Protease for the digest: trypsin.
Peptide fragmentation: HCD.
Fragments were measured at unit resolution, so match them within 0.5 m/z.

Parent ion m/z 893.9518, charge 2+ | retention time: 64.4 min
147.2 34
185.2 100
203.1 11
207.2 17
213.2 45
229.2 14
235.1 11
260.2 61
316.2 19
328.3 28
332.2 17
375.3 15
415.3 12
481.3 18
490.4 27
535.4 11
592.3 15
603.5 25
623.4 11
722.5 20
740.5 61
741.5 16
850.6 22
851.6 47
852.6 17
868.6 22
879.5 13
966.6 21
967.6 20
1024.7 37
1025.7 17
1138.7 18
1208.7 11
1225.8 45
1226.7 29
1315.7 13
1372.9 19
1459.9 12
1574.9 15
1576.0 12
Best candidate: VLDSFSNGVQHLDDLK (confident, 99%)
Modified residues: none; Formula: C78H123N21O27; Intensity explained: 80%; Observed mass: 1785.889 Da; Residues whose order the peaks leave open: V1-L2
Peak labels: 147.2 = y1; 185.2 = a2; 213.2 = b2; 260.2 = y2; 328.3 = b3; 375.3 = y3; 415.3 = b4; 490.4 = y4; 603.5 = y5; 722.5 = y6-H2O; 740.5 = y6; 741.5 = y6 isotope; 850.6 = y7-H2O; 851.6 = y7-NH3; 852.6 = y7-NH3 isotope; 868.6 = y7; 967.6 = y8; 1024.7 = y9; 1025.7 = y9 isotope; 1138.7 = y10; 1208.7 = y11-NH3; 1225.8 = y11; 1226.7 = y11 isotope; 1372.9 = y12; 1459.9 = y13; 1574.9 = y14; 1576.0 = y14 isotope